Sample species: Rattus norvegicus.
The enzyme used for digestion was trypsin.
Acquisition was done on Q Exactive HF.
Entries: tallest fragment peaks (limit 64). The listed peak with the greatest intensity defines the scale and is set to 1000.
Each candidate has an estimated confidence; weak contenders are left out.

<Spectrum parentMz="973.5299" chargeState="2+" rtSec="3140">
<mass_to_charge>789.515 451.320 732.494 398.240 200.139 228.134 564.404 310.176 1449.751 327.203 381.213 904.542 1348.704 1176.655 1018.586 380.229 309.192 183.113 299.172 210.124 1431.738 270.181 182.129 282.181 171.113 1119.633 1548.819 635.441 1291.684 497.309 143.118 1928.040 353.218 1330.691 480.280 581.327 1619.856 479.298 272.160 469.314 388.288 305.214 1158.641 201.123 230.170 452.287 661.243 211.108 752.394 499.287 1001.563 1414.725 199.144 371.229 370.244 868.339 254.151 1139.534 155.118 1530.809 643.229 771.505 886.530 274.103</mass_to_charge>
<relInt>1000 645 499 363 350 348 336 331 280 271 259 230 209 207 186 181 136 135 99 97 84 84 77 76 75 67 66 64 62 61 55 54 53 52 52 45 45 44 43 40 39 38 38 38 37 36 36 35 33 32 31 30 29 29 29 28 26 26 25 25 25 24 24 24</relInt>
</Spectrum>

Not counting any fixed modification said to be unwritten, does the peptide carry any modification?
Affirmative: a TMTpro tag on K17.

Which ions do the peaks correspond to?
789.52 is y5, 451.32 is y1, 732.49 is y4, 398.24 is b4, 200.14 is a2, 228.13 is b2, 564.40 is y2, 310.18 is b3-NH3, 1449.75 is y12, 327.20 is b3, 381.21 is b4-NH3, 904.54 is y6, 1348.70 is y11, 1176.66 is y9, 1018.59 is y7, 380.23 is b4-H2O, 309.19 is b3-H2O, 183.11 is internal VT-H2O, 210.12 is b2-H2O, 1431.74 is y12-H2O, 270.18 is internal VVA, 282.18 is internal PAL, 171.11 is internal VA, 1119.63 is y8, 1548.82 is y13, 635.44 is y3, 1291.68 is y10, 497.31 is b5, 143.12 is internal VA-CO, 1330.69 is y11-H2O, 480.28 is b5-NH3, 581.33 is b6-NH3, 1619.86 is y14, 479.30 is b5-H2O, 272.16 is internal AVT, 469.31 is a5, 305.21 is whole tag, 1158.64 is y9-H2O, 201.12 is internal VT, 211.11 is b2-NH3, 752.39 is b8-H2O, 1001.56 is y7-NH3, 199.14 is internal VV, 371.23 is internal VAVT, 370.24 is a4, 254.15 is internal AVT-H2O, 1139.53 is b12-H2O, 1530.81 is y13-H2O, 886.53 is y6-H2O, 274.10 is internal TGD

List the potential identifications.
QVVAVTGDGTNDGPALK(+304.21)
Assignment confidence: high

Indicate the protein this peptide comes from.
Plasma membrane calcium-transporting ATPase 2 (Atp2b2, P11506), residues 813 to 829 (shared; other genes: 3).

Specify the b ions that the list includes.
b2, b3, b4 and b5.

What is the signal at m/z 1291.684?
m/z 1291.684 is due to y10, that is, the last 10 residues (DGTNDGPALK), charge 1+.

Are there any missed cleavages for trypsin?
The peptide contains none.